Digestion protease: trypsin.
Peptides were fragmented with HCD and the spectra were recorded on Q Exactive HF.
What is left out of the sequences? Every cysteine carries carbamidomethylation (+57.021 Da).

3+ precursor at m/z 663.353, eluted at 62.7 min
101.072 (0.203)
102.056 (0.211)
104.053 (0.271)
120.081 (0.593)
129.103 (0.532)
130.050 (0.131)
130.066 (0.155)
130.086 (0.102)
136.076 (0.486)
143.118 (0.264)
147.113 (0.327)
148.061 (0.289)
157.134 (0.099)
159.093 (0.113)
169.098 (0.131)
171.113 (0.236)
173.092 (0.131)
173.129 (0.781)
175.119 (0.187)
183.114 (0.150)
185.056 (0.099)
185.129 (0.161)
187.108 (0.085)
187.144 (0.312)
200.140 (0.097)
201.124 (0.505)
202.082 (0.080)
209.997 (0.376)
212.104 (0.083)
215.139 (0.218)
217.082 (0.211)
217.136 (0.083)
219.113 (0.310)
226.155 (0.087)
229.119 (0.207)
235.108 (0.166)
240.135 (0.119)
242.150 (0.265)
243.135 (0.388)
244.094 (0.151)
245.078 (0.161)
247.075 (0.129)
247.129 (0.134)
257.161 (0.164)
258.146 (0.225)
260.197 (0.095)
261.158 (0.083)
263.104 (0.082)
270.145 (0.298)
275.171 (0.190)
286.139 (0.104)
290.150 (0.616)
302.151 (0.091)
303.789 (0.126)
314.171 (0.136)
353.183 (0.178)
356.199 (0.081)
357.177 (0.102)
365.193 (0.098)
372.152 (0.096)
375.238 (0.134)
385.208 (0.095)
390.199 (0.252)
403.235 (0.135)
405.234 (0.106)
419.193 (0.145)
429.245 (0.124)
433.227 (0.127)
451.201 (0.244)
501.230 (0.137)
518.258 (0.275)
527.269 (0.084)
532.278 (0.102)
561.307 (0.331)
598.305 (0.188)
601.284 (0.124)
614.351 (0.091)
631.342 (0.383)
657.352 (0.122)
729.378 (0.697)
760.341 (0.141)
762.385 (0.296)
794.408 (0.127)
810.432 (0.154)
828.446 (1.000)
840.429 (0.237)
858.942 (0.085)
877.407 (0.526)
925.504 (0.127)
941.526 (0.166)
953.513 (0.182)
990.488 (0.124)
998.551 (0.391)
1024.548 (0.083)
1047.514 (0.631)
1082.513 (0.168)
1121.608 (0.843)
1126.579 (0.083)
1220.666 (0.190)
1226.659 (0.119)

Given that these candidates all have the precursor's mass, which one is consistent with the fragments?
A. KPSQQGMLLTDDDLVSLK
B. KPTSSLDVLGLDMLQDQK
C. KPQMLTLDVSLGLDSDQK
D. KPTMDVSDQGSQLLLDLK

B fits best.

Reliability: secure
Assigned peaks: 101.07 imm Q | 104.05 imm M | 129.10 y1-H2O | 130.09 y1-NH3 | 147.11 y1 | 226.16 b2 | 257.16 y2-H2O | 258.15 y2-NH3 | 275.17 y2 | 286.14 internal PTS | 357.18 internal LQD | 365.19 b7 2+ | 372.15 internal QDQ | 385.21 internal DVLG | 390.20 y3 | 501.23 y4-NH3 | 518.26 y4 | 601.28 internal PTSSLD | 614.35 b6 | 631.34 y5 | 657.35 precursor-H2O 3+ | 729.38 b7 | 762.39 y6 | 810.43 b8-H2O | 828.45 b8 | 877.41 y7 | 941.53 b9 | 990.49 y8 | 998.55 b10 | 1047.51 y9 | 1226.66 b12
Probably mixed in: ISSIQQIVPALELANTHR, charge 3, m/z 664.04; its peaks: 175.12 y1 | 201.12 b2 | 527.27 y4 | 598.31 y5 | 840.43 y7 | 953.51 y8 | 1024.55 y9 | 1121.61 y10